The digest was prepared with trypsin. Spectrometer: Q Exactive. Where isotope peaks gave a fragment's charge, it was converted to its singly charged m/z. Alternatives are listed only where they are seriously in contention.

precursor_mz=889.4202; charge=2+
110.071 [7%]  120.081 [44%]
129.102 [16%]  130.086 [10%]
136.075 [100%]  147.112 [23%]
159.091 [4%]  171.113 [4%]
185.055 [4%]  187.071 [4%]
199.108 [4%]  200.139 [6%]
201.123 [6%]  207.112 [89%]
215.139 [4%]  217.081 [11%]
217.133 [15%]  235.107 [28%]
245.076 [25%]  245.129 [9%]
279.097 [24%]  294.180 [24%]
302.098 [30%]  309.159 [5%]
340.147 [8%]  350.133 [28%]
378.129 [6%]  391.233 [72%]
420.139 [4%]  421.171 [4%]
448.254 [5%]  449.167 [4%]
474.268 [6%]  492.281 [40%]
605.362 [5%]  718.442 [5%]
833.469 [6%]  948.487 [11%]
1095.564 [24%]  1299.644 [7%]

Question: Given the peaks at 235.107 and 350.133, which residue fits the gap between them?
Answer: A difference of 115.026 is observed; it matches aspartate (D), residue mass 115.027.

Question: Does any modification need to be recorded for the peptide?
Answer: No modifications to list.

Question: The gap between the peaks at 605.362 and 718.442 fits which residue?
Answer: Peak-to-peak difference 113.080; matches leucine or isoleucine (L/I), residue mass 113.084.

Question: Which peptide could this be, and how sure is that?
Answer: AYDEGFFDDLITPFK (0.99)

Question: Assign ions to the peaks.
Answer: y1 (147.112); y2 (294.180); y3 (391.233); y4 (492.281); y5 (605.362); y6 (718.442); y7 (833.469); y8 (948.487); y9 (1095.564); y11 (1299.644); b2 (235.107); b3 (350.133); y1-18 (129.102); y1-17 (130.086); y4-18 (474.268); a2 (207.112); internal-TP-28 (171.113); internal-EG (187.071); internal-TP (199.108); internal-IT (215.139); internal-DE-28 (217.081); internal-PF-28 (217.133); internal-DE (245.076); internal-PF (245.129); internal-YD (279.097); internal-DEG (302.098); internal-FDD (378.129); internal-DEGF (449.167); F immonium (120.081); Y immonium (136.075)